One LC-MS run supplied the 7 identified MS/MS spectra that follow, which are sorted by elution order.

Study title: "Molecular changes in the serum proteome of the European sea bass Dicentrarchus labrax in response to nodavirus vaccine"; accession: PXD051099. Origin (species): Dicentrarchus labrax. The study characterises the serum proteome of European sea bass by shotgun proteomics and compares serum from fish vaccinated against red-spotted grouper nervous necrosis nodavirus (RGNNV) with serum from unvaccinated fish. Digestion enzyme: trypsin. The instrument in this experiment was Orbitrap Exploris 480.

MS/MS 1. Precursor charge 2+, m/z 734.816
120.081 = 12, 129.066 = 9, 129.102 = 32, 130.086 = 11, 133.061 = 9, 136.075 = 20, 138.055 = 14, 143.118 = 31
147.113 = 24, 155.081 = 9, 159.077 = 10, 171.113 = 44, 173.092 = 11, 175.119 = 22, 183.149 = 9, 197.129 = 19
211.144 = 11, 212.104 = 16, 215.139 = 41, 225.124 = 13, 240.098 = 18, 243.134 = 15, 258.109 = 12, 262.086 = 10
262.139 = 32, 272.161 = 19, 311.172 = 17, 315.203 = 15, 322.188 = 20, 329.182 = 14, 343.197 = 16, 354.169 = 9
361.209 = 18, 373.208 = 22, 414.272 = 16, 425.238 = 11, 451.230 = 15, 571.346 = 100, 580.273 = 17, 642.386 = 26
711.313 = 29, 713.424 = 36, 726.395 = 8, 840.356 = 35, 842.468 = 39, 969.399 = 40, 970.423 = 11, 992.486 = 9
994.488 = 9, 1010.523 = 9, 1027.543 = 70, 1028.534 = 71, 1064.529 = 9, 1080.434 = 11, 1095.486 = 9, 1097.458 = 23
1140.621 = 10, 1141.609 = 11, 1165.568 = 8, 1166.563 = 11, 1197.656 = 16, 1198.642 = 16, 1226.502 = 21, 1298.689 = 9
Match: ELEQEEMEEFR - confident, 99%
Formula: C61H93N15O25S
Bond coverage: 9 of 10
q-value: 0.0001
Precursor neutral mass: 1467.617 Da
Explained peaks:
120.081 = 12 (immonium F), 129.066 = 9 (unassigned), 129.102 = 32 (unassigned), 130.086 = 11 (unassigned), 133.061 = 9 (unassigned), 136.075 = 20 (unassigned), 138.055 = 14 (unassigned), 143.118 = 31 (unassigned)
147.113 = 24 (unassigned), 155.081 = 9 (unassigned), 159.077 = 10 (unassigned), 171.113 = 44 (unassigned), 173.092 = 11 (unassigned), 175.119 = 22 (y1), 183.149 = 9 (unassigned), 197.129 = 19 (unassigned)
211.144 = 11 (unassigned), 212.104 = 16 (unassigned), 215.139 = 41 (a2), 225.124 = 13 (b2-H2O), 240.098 = 18 (unassigned), 243.134 = 15 (b2), 258.109 = 12 (unassigned), 262.086 = 10 (unassigned)
262.139 = 32 (unassigned), 272.161 = 19 (unassigned), 311.172 = 17 (unassigned), 315.203 = 15 (unassigned), 322.188 = 20 (y2), 329.182 = 14 (unassigned), 343.197 = 16 (unassigned), 354.169 = 9 (b3-H2O)
361.209 = 18 (unassigned), 373.208 = 22 (unassigned), 414.272 = 16 (unassigned), 425.238 = 11 (unassigned), 451.230 = 15 (y3), 571.346 = 100 (unassigned), 580.273 = 17 (y4), 642.386 = 26 (unassigned)
711.313 = 29 (y5), 713.424 = 36 (unassigned), 726.395 = 8 (unassigned), 840.356 = 35 (y6), 842.468 = 39 (unassigned), 969.399 = 40 (y7), 970.423 = 11 (unassigned), 992.486 = 9 (unassigned)
994.488 = 9 (unassigned), 1010.523 = 9 (unassigned), 1027.543 = 70 (unassigned), 1028.534 = 71 (unassigned), 1064.529 = 9 (unassigned), 1080.434 = 11 (y8-NH3), 1095.486 = 9 (unassigned), 1097.458 = 23 (y8)
1140.621 = 10 (unassigned), 1141.609 = 11 (unassigned), 1165.568 = 8 (unassigned), 1166.563 = 11 (unassigned), 1197.656 = 16 (unassigned), 1198.642 = 16 (unassigned), 1226.502 = 21 (y9), 1298.689 = 9 (unassigned)
Probable co-eluting peptide: VATGLGQEAAPLVDK (2+), giving y1 147.113, b2 171.113, y2 262.139, b3 272.161, b4 329.182, y3 361.209, y5 571.346, y6 642.386, y7 713.424, y10 1027.543, y11 1140.621, y12 1197.656, y13 1298.689

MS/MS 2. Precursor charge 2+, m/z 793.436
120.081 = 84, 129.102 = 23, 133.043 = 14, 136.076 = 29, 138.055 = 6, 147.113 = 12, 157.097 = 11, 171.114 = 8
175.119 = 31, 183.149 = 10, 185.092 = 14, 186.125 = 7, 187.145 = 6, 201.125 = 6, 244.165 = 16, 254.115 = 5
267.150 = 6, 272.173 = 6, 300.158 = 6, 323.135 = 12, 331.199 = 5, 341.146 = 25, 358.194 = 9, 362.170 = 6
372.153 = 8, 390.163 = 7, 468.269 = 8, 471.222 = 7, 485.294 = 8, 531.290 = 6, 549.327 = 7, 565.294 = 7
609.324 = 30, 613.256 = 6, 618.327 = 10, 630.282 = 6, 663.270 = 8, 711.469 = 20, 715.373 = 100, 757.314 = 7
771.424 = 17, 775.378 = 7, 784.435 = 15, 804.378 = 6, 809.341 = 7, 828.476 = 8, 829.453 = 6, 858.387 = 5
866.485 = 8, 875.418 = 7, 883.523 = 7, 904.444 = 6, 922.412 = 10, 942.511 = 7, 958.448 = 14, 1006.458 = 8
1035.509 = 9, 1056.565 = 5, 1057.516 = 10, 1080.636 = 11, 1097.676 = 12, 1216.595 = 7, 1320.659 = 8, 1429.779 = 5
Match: TSNSVTIGDLLPGRR - fairly confident, 90%
Formula: C66H116N22O23
Bond coverage: 6 of 14
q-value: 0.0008
Precursor neutral mass: 1584.857 Da
Explained peaks:
120.081 = 84 (unassigned), 129.102 = 23 (unassigned), 133.043 = 14 (unassigned), 136.076 = 29 (unassigned), 138.055 = 6 (unassigned), 147.113 = 12 (unassigned), 157.097 = 11 (unassigned), 171.114 = 8 (unassigned)
175.119 = 31 (y1), 183.149 = 10 (unassigned), 185.092 = 14 (unassigned), 186.125 = 7 (unassigned), 187.145 = 6 (unassigned), 201.125 = 6 (unassigned), 244.165 = 16 (unassigned), 254.115 = 5 (unassigned)
267.150 = 6 (unassigned), 272.173 = 6 (unassigned), 300.158 = 6 (unassigned), 323.135 = 12 (unassigned), 331.199 = 5 (unassigned), 341.146 = 25 (unassigned), 358.194 = 9 (unassigned), 362.170 = 6 (a4)
372.153 = 8 (b4-H2O), 390.163 = 7 (b4), 468.269 = 8 (y4-NH3), 471.222 = 7 (b5-H2O), 485.294 = 8 (y4), 531.290 = 6 (unassigned), 549.327 = 7 (y10 2+), 565.294 = 7 (unassigned)
609.324 = 30 (unassigned), 613.256 = 6 (unassigned), 618.327 = 10 (unassigned), 630.282 = 6 (unassigned), 663.270 = 8 (unassigned), 711.469 = 20 (y6), 715.373 = 100 (unassigned), 757.314 = 7 (unassigned)
771.424 = 17 (unassigned), 775.378 = 7 (unassigned), 784.435 = 15 (p-H2O 2+), 804.378 = 6 (unassigned), 809.341 = 7 (unassigned), 828.476 = 8 (unassigned), 829.453 = 6 (unassigned), 858.387 = 5 (b9-NH3)
866.485 = 8 (y8-NH3), 875.418 = 7 (b9), 883.523 = 7 (y8), 904.444 = 6 (unassigned), 922.412 = 10 (unassigned), 942.511 = 7 (unassigned), 958.448 = 14 (unassigned), 1006.458 = 8 (unassigned)
1035.509 = 9 (unassigned), 1056.565 = 5 (unassigned), 1057.516 = 10 (unassigned), 1080.636 = 11 (y10-NH3), 1097.676 = 12 (unassigned), 1216.595 = 7 (unassigned), 1320.659 = 8 (unassigned), 1429.779 = 5 (unassigned)
Probable co-eluting peptide: GKSEYEDILQC(cam)NNLPSSATPR (3+), giving b2 186.125, y2 272.173, y5 531.290, y6 618.327, y7 715.373, b8 922.412, b9 1035.509

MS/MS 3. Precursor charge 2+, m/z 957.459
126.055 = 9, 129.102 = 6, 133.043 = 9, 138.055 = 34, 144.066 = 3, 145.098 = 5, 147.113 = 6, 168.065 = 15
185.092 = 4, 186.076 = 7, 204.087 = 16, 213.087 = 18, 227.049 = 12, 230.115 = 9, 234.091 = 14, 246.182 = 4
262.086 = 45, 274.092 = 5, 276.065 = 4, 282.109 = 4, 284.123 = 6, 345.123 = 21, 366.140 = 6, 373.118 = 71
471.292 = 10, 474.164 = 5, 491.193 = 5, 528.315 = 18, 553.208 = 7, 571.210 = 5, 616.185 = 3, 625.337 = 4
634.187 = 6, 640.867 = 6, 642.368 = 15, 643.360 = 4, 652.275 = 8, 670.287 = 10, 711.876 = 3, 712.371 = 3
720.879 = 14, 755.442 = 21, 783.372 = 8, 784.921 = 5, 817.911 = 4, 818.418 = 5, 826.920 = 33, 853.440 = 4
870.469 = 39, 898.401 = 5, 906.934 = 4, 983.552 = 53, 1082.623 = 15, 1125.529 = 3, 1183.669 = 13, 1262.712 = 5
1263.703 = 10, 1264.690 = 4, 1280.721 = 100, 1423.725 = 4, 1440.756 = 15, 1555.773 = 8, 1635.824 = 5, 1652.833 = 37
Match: TC(cam)PDC(cam)PTVIDLNGPQVK - confident, 99%
Formula: C80H132N22O28S2
Bond coverage: 14 of 16
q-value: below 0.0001
Precursor neutral mass: 1912.903 Da
Explained peaks:
126.055 = 9 (unassigned), 129.102 = 6 (y1-H2O), 133.043 = 9 (immonium C(cam)), 138.055 = 34 (unassigned), 144.066 = 3 (unassigned), 145.098 = 5 (unassigned), 147.113 = 6 (y1), 168.065 = 15 (unassigned)
185.092 = 4 (internal PD-CO), 186.076 = 7 (unassigned), 204.087 = 16 (unassigned), 213.087 = 18 (internal PD), 227.049 = 12 (unassigned), 230.115 = 9 (unassigned), 234.091 = 14 (a2), 246.182 = 4 (y2)
262.086 = 45 (b2), 274.092 = 5 (unassigned), 276.065 = 4 (internal DC(cam)), 282.109 = 4 (unassigned), 284.123 = 6 (unassigned), 345.123 = 21 (unassigned), 366.140 = 6 (unassigned), 373.118 = 71 (internal C(cam)PD)
471.292 = 10 (y4), 474.164 = 5 (b4), 491.193 = 5 (unassigned), 528.315 = 18 (y5), 553.208 = 7 (unassigned), 571.210 = 5 (unassigned), 616.185 = 3 (b5-H2O), 625.337 = 4 (y6-NH3)
634.187 = 6 (unassigned), 640.867 = 6 (y12 2+), 642.368 = 15 (unassigned), 643.360 = 4 (unassigned), 652.275 = 8 (unassigned), 670.287 = 10 (internal PDC(cam)PTV), 711.876 = 3 (y13-H2O 2+), 712.371 = 3 (y13-NH3 2+)
720.879 = 14 (y13 2+), 755.442 = 21 (y7), 783.372 = 8 (unassigned), 784.921 = 5 (unassigned), 817.911 = 4 (y15-H2O 2+), 818.418 = 5 (y15-H2O 2+ 13C), 826.920 = 33 (y15 2+), 853.440 = 4 (y8-NH3)
870.469 = 39 (y8), 898.401 = 5 (unassigned), 906.934 = 4 (y16 2+), 983.552 = 53 (y9), 1082.623 = 15 (y10), 1125.529 = 3 (unassigned), 1183.669 = 13 (y11), 1262.712 = 5 (y12-H2O)
1263.703 = 10 (y12-NH3), 1264.690 = 4 (unassigned), 1280.721 = 100 (y12), 1423.725 = 4 (y13-NH3), 1440.756 = 15 (y13), 1555.773 = 8 (y14), 1635.824 = 5 (unassigned), 1652.833 = 37 (y15)

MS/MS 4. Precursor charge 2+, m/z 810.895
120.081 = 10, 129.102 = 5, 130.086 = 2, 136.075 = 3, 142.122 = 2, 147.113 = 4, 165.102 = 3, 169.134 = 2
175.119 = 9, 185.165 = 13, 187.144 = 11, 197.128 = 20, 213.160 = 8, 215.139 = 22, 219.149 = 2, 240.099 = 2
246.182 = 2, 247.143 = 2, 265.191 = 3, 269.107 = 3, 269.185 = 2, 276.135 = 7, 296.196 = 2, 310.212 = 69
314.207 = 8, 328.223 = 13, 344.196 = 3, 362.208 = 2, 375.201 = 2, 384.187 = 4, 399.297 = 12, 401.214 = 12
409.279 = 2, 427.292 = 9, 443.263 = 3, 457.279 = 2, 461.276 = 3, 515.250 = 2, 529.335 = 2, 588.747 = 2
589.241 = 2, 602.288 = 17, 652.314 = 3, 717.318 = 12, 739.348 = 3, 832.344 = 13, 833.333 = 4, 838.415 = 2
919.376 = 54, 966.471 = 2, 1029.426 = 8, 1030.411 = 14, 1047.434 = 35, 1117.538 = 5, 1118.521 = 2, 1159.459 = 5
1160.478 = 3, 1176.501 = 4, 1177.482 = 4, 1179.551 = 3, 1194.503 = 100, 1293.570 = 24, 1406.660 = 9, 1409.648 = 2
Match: LTLVFQSDDSNPER - confident, 99%
Formula: C69H109N19O26
Bond coverage: 10 of 13
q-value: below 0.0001
Precursor neutral mass: 1619.775 Da
Explained peaks:
120.081 = 10 (immonium F), 129.102 = 5 (unassigned), 130.086 = 2 (unassigned), 136.075 = 3 (unassigned), 142.122 = 2 (unassigned), 147.113 = 4 (unassigned), 165.102 = 3 (unassigned), 169.134 = 2 (unassigned)
175.119 = 9 (y1), 185.165 = 13 (internal LV-CO), 187.144 = 11 (a2), 197.128 = 20 (b2-H2O), 213.160 = 8 (internal LV), 215.139 = 22 (b2), 219.149 = 2 (internal VF-CO), 240.099 = 2 (unassigned)
246.182 = 2 (unassigned), 247.143 = 2 (internal VF), 265.191 = 3 (unassigned), 269.107 = 3 (unassigned), 269.185 = 2 (unassigned), 276.135 = 7 (internal FQ), 296.196 = 2 (internal TLV-H2O), 310.212 = 69 (b3-H2O)
314.207 = 8 (internal TLV), 328.223 = 13 (b3), 344.196 = 3 (unassigned), 362.208 = 2 (unassigned), 375.201 = 2 (internal VFQ), 384.187 = 4 (y3-NH3), 399.297 = 12 (a4), 401.214 = 12 (y3)
409.279 = 2 (b4-H2O), 427.292 = 9 (b4), 443.263 = 3 (unassigned), 457.279 = 2 (unassigned), 461.276 = 3 (internal TLVF), 515.250 = 2 (unassigned), 529.335 = 2 (unassigned), 588.747 = 2 (y10-H2O 2+)
589.241 = 2 (y10-NH3 2+), 602.288 = 17 (y5), 652.314 = 3 (unassigned), 717.318 = 12 (y6), 739.348 = 3 (unassigned), 832.344 = 13 (y7), 833.333 = 4 (unassigned), 838.415 = 2 (unassigned)
919.376 = 54 (y8), 966.471 = 2 (unassigned), 1029.426 = 8 (y9-H2O), 1030.411 = 14 (y9-NH3), 1047.434 = 35 (y9), 1117.538 = 5 (unassigned), 1118.521 = 2 (unassigned), 1159.459 = 5 (unassigned)
1160.478 = 3 (unassigned), 1176.501 = 4 (y10-H2O), 1177.482 = 4 (y10-NH3), 1179.551 = 3 (unassigned), 1194.503 = 100 (y10), 1293.570 = 24 (y11), 1406.660 = 9 (y12), 1409.648 = 2 (unassigned)

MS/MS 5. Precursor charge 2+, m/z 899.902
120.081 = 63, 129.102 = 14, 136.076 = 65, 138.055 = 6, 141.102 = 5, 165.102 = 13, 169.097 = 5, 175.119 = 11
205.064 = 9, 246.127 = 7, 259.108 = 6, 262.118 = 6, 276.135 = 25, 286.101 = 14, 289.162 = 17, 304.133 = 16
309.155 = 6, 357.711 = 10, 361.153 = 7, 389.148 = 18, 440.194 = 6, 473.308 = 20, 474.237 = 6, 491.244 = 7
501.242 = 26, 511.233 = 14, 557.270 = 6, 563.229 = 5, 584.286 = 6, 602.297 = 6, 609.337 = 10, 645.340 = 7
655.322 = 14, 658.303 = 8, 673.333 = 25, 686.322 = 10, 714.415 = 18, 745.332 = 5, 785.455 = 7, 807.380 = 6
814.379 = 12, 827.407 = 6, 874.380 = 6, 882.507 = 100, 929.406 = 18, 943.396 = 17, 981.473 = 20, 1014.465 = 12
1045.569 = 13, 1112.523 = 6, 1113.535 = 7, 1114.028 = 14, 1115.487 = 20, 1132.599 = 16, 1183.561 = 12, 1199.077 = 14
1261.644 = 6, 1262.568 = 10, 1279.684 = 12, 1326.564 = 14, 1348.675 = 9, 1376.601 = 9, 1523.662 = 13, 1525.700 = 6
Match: FQFNFWDQGQPDNR - confident, 99%
Formula: C82H107N23O24
Bond coverage: 9 of 13
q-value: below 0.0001
Precursor neutral mass: 1797.789 Da
Explained peaks:
120.081 = 63 (immonium F), 129.102 = 14 (unassigned), 136.076 = 65 (unassigned), 138.055 = 6 (unassigned), 141.102 = 5 (unassigned), 165.102 = 13 (unassigned), 169.097 = 5 (unassigned), 175.119 = 11 (y1)
205.064 = 9 (unassigned), 246.127 = 7 (unassigned), 259.108 = 6 (b2-NH3), 262.118 = 6 (unassigned), 276.135 = 25 (b2), 286.101 = 14 (unassigned), 289.162 = 17 (y2), 304.133 = 16 (unassigned)
309.155 = 6 (unassigned), 357.711 = 10 (unassigned), 361.153 = 7 (unassigned), 389.148 = 18 (unassigned), 440.194 = 6 (unassigned), 473.308 = 20 (unassigned), 474.237 = 6 (unassigned), 491.244 = 7 (unassigned)
501.242 = 26 (y4), 511.233 = 14 (unassigned), 557.270 = 6 (unassigned), 563.229 = 5 (internal NFWD), 584.286 = 6 (unassigned), 602.297 = 6 (unassigned), 609.337 = 10 (unassigned), 645.340 = 7 (unassigned)
655.322 = 14 (unassigned), 658.303 = 8 (unassigned), 673.333 = 25 (unassigned), 686.322 = 10 (y6), 714.415 = 18 (unassigned), 745.332 = 5 (unassigned), 785.455 = 7 (unassigned), 807.380 = 6 (unassigned)
814.379 = 12 (y7), 827.407 = 6 (unassigned), 874.380 = 6 (unassigned), 882.507 = 100 (unassigned), 929.406 = 18 (y8), 943.396 = 17 (unassigned), 981.473 = 20 (unassigned), 1014.465 = 12 (unassigned)
1045.569 = 13 (unassigned), 1112.523 = 6 (unassigned), 1113.535 = 7 (unassigned), 1114.028 = 14 (unassigned), 1115.487 = 20 (y9), 1132.599 = 16 (unassigned), 1183.561 = 12 (unassigned), 1199.077 = 14 (unassigned)
1261.644 = 6 (unassigned), 1262.568 = 10 (unassigned), 1279.684 = 12 (unassigned), 1326.564 = 14 (unassigned), 1348.675 = 9 (unassigned), 1376.601 = 9 (y11), 1523.662 = 13 (y12), 1525.700 = 6 (unassigned)

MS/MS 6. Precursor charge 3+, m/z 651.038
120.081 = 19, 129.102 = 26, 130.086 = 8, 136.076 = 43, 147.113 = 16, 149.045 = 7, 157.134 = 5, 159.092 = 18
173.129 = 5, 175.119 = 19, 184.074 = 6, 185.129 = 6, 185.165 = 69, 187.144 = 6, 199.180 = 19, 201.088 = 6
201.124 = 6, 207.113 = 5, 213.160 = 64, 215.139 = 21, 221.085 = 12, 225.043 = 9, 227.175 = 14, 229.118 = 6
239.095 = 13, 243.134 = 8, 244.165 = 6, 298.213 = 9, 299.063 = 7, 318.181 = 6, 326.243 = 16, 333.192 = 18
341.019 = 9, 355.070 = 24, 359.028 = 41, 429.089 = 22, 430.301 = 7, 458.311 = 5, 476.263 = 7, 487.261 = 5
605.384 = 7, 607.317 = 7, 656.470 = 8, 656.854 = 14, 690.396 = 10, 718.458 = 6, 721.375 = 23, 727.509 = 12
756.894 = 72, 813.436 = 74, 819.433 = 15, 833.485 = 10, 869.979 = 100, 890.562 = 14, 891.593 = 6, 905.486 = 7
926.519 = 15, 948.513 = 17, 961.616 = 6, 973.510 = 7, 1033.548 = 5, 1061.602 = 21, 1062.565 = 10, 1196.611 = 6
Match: VLLLAEVYQFLETTRR - confident, 99%
Formula: C90H147N23O25
Bond coverage: 8 of 15
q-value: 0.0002
Precursor neutral mass: 1950.092 Da
Explained peaks:
120.081 = 19 (immonium F), 129.102 = 26 (unassigned), 130.086 = 8 (unassigned), 136.076 = 43 (immonium Y), 147.113 = 16 (unassigned), 149.045 = 7 (unassigned), 157.134 = 5 (internal LA-CO), 159.092 = 18 (unassigned)
173.129 = 5 (unassigned), 175.119 = 19 (y1), 184.074 = 6 (unassigned), 185.129 = 6 (internal LA), 185.165 = 69 (a2), 187.144 = 6 (unassigned), 199.180 = 19 (internal LL-CO), 201.088 = 6 (internal AE)
201.124 = 6 (internal EV-CO), 207.113 = 5 (unassigned), 213.160 = 64 (b2), 215.139 = 21 (internal LE-CO), 221.085 = 12 (unassigned), 225.043 = 9 (unassigned), 227.175 = 14 (internal LL), 229.118 = 6 (internal EV)
239.095 = 13 (unassigned), 243.134 = 8 (internal LE), 244.165 = 6 (unassigned), 298.213 = 9 (internal LLA), 299.063 = 7 (unassigned), 318.181 = 6 (unassigned), 326.243 = 16 (b3), 333.192 = 18 (unassigned)
341.019 = 9 (unassigned), 355.070 = 24 (unassigned), 359.028 = 41 (unassigned), 429.089 = 22 (unassigned), 430.301 = 7 (unassigned), 458.311 = 5 (unassigned), 476.263 = 7 (unassigned), 487.261 = 5 (unassigned)
605.384 = 7 (unassigned), 607.317 = 7 (y9 2+), 656.470 = 8 (unassigned), 656.854 = 14 (y10 2+), 690.396 = 10 (unassigned), 718.458 = 6 (unassigned), 721.375 = 23 (y11 2+), 727.509 = 12 (unassigned)
756.894 = 72 (y12 2+), 813.436 = 74 (y13 2+), 819.433 = 15 (unassigned), 833.485 = 10 (unassigned), 869.979 = 100 (y14 2+), 890.562 = 14 (unassigned), 891.593 = 6 (unassigned), 905.486 = 7 (y7-NH3)
926.519 = 15 (y15 2+), 948.513 = 17 (unassigned), 961.616 = 6 (unassigned), 973.510 = 7 (unassigned), 1033.548 = 5 (y8-NH3), 1061.602 = 21 (unassigned), 1062.565 = 10 (unassigned), 1196.611 = 6 (y9-NH3)

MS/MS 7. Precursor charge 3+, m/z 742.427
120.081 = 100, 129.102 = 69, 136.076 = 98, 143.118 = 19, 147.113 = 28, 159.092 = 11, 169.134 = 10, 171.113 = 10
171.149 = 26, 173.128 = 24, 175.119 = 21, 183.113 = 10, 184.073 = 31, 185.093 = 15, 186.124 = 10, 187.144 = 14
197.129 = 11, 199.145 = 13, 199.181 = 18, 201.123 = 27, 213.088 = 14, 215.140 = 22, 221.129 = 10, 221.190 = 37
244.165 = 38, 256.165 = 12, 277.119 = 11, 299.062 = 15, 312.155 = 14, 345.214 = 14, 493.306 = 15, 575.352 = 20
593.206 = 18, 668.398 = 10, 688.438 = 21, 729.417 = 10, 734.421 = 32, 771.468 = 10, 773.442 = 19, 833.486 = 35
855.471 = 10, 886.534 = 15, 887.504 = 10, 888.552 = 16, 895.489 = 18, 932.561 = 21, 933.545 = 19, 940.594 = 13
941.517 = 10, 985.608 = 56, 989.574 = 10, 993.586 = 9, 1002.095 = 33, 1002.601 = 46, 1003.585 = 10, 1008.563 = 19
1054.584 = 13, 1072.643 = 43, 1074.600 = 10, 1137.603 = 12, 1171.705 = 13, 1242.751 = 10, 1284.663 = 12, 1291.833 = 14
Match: VVGVMGQAIQAVSPSLISSILR - confident, 99%
Formula: C98H173N27O29S
Bond coverage: 11 of 21
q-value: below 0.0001
Precursor neutral mass: 2224.259 Da
Explained peaks:
120.081 = 100 (unassigned), 129.102 = 69 (unassigned), 136.076 = 98 (unassigned), 143.118 = 19 (unassigned), 147.113 = 28 (unassigned), 159.092 = 11 (unassigned), 169.134 = 10 (unassigned), 171.113 = 10 (unassigned)
171.149 = 26 (a2), 173.128 = 24 (unassigned), 175.119 = 21 (y1), 183.113 = 10 (unassigned), 184.073 = 31 (unassigned), 185.093 = 15 (unassigned), 186.124 = 10 (unassigned), 187.144 = 14 (unassigned)
197.129 = 11 (unassigned), 199.145 = 13 (b2), 199.181 = 18 (unassigned), 201.123 = 27 (unassigned), 213.088 = 14 (unassigned), 215.140 = 22 (unassigned), 221.129 = 10 (unassigned), 221.190 = 37 (unassigned)
244.165 = 38 (unassigned), 256.165 = 12 (b3), 277.119 = 11 (unassigned), 299.062 = 15 (unassigned), 312.155 = 14 (unassigned), 345.214 = 14 (unassigned), 493.306 = 15 (y9 2+), 575.352 = 20 (y5)
593.206 = 18 (unassigned), 668.398 = 10 (unassigned), 688.438 = 21 (y6), 729.417 = 10 (unassigned), 734.421 = 32 (unassigned), 771.468 = 10 (unassigned), 773.442 = 19 (unassigned), 833.486 = 35 (y16-NH3 2+)
855.471 = 10 (b9), 886.534 = 15 (unassigned), 887.504 = 10 (unassigned), 888.552 = 16 (y8), 895.489 = 18 (unassigned), 932.561 = 21 (unassigned), 933.545 = 19 (unassigned), 940.594 = 13 (unassigned)
941.517 = 10 (unassigned), 985.608 = 56 (y9), 989.574 = 10 (unassigned), 993.586 = 9 (unassigned), 1002.095 = 33 (unassigned), 1002.601 = 46 (unassigned), 1003.585 = 10 (unassigned), 1008.563 = 19 (unassigned)
1054.584 = 13 (b11), 1072.643 = 43 (y10), 1074.600 = 10 (unassigned), 1137.603 = 12 (unassigned), 1171.705 = 13 (y11), 1242.751 = 10 (y12), 1284.663 = 12 (unassigned), 1291.833 = 14 (unassigned)